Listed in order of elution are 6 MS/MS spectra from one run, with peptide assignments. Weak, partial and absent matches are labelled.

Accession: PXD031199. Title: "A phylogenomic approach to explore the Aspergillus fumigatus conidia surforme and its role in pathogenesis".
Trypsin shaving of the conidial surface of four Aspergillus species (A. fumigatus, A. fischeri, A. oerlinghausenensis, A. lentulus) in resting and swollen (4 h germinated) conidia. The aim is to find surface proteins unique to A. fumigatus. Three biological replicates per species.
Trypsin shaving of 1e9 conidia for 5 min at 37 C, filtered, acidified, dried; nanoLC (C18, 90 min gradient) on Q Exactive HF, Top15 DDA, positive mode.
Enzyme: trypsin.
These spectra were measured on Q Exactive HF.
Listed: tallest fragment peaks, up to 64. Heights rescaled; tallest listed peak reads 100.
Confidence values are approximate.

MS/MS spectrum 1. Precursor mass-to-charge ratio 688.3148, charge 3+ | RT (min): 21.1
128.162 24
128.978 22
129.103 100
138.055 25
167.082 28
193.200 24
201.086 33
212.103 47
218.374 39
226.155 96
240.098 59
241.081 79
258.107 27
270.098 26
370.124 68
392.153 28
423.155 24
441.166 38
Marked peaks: no ion series assigned
Sequence: no peptide assigned

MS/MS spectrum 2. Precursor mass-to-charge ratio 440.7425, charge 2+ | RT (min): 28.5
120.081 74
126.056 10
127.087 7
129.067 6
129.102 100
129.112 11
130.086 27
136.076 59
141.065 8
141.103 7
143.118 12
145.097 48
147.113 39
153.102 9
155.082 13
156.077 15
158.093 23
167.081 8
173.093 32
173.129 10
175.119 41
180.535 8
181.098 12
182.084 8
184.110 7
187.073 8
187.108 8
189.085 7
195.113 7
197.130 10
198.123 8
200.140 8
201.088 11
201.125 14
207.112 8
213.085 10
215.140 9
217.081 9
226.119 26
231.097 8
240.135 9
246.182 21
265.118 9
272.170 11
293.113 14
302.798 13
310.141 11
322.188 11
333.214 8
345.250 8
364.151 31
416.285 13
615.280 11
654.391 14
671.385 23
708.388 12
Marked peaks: y1-H2O 129.102 | Imm-Y 136.076 | a2 145.097 | y1 147.113 | b2 173.093 | internal-AYE 364.151 | y1-NH3 130.086 | y2 246.182 | y4 416.285 | b2-H2O 155.082 | y6 708.388 | y3 345.250
Sequence: TAYEAVVK, high

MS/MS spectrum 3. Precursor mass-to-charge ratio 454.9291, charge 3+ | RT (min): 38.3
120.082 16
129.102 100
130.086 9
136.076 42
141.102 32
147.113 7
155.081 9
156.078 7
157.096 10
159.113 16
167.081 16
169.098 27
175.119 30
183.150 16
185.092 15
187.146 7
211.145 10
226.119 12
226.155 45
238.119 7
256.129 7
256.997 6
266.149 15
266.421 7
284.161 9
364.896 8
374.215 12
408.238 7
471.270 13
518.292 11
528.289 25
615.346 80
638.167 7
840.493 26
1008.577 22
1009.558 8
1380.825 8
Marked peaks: y5 615.346 | a2 141.102 | y1 175.119 | b2 169.098 | y7 840.493 | y9 1008.577 | internal-PAP 266.149 | y4 518.292 | internal-PSV 284.161 | b3 256.129 | b3-H2O 238.119
Sequence: APSVPAPKPLTER, high

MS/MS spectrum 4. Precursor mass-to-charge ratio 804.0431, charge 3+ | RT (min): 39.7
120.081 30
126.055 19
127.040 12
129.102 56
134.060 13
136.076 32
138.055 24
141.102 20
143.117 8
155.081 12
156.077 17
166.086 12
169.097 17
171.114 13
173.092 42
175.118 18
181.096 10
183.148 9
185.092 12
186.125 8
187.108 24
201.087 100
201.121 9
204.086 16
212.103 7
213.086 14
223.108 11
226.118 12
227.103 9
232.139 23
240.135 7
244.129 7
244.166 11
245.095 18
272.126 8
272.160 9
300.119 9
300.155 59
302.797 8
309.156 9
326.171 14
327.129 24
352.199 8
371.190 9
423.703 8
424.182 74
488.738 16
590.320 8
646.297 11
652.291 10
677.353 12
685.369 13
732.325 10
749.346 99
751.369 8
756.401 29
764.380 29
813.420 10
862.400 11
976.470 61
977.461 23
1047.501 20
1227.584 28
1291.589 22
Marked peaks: b2 201.087 | internal-PPND 424.182 | y9 976.470 | b3 300.155 | a2 173.092 | y7 764.380 | y12-CH4SO 1227.584 | internal-PND 327.129 | y2 232.139 | y12 1291.589 | y10 1047.501 | y1 175.118 | y9(2+) 488.738 | internal-DPI 326.171 | y6 677.353 | y8-NH3 862.400 | y12(2+) 646.297 | y3(2+) 181.096 | internal-PNDPID 652.291 | b4 371.190 | internal-PPN 309.156 | a3 272.160 | internal-PDS 300.119 | y5 590.320
Sequence: AEVAPPNDPIDPM(ox)APDSSTKEGR, medium / AEVAPPNDPLDPM(ox)APDSSTKEGR, very low

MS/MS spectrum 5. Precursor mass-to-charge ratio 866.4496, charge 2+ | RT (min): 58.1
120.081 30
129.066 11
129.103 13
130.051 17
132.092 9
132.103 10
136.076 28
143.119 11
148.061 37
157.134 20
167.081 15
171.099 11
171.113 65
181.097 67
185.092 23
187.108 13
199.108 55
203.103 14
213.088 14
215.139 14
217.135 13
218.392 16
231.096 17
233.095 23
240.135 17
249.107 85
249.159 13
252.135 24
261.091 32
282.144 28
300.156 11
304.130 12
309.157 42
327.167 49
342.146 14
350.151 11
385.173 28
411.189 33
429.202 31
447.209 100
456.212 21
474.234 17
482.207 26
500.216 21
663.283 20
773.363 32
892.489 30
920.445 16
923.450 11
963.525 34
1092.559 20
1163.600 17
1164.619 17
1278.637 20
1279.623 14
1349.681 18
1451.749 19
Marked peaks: y9 963.525 | y8 892.489 | Imm-Y 136.076 | a2 157.134 | y12 1278.637 | y10 1092.559 | y13 1349.681 | y11 1163.600 | y1 132.103
Sequence: AIPTADAEAYAREAGLL, fairly high

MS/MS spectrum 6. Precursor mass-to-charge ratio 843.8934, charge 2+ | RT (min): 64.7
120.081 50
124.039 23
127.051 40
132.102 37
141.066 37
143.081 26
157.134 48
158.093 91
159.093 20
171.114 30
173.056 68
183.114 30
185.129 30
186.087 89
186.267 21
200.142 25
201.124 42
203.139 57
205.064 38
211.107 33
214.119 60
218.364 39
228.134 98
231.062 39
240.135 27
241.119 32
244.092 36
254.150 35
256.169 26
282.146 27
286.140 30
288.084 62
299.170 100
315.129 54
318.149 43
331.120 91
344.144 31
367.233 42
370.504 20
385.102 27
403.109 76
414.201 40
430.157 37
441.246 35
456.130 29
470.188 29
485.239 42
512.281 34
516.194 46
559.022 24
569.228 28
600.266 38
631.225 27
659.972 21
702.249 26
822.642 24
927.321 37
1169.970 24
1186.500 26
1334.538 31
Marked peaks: y3-H2O 299.170 | b4 403.109 | b2 173.056 | b3 288.084 | internal-AAA 214.119 | y2 203.139 | internal-AGDA 315.129 | b5 516.194 | y1 132.102 | b10-H2O 927.321 | internal-DAG 244.092 | internal-DDL 344.144 | y2-H2O 185.129 | internal-DAV 286.140 | b4-H2O 385.102 | b6 631.225 | b13 1186.500 | b7 702.249
Sequence: GDDDLDAGDAVAAALNAL, high